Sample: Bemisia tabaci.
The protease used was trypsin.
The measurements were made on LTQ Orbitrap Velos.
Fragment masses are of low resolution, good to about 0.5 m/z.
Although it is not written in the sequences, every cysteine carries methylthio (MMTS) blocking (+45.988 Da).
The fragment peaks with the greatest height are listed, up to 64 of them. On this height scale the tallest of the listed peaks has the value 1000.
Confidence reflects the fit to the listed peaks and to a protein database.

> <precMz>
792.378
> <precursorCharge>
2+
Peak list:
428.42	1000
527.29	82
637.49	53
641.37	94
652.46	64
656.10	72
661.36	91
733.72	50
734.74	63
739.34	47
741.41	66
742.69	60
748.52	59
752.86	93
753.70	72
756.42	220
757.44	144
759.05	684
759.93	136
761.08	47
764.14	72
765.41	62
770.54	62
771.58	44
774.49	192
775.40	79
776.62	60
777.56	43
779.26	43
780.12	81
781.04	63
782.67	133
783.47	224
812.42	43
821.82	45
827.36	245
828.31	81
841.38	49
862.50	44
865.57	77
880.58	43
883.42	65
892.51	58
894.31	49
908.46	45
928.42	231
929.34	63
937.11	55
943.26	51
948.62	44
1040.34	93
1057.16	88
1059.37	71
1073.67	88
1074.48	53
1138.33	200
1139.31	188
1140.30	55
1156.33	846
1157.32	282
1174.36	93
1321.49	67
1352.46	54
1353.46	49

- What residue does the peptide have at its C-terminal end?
  Residue: arginine (R).

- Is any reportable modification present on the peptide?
  No, none.

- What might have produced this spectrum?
  VYFDMTADNVPVGR [99%]

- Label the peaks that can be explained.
  428.42 [y4], 527.29 [y5], 641.37 [y6], 756.42 [y7], 827.36 [y8], 928.42 [y9], 1059.37 [y10], 1174.36 [y11], 1321.49 [y12], 661.36 [y12^2+], 656.10 [b5], 943.26 [b8], 1057.16 [b9], 1156.33 [b10], 1352.46 [b12], 1040.34 [b9-NH3], 1138.33 [b10-H2O], 783.47 [prec-H2O^2+], 929.34 [y9 isotope], 1157.32 [b10 isotope], 1353.46 [b12 isotope]

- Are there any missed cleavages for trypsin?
  No missed cleavages.

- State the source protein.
  Peptidyl-prolyl cis-trans isomerase (BEMITA_LOCUS5839, A0A7S5HG33), residues 54 to 67; it is shared, with other genes numbering 1.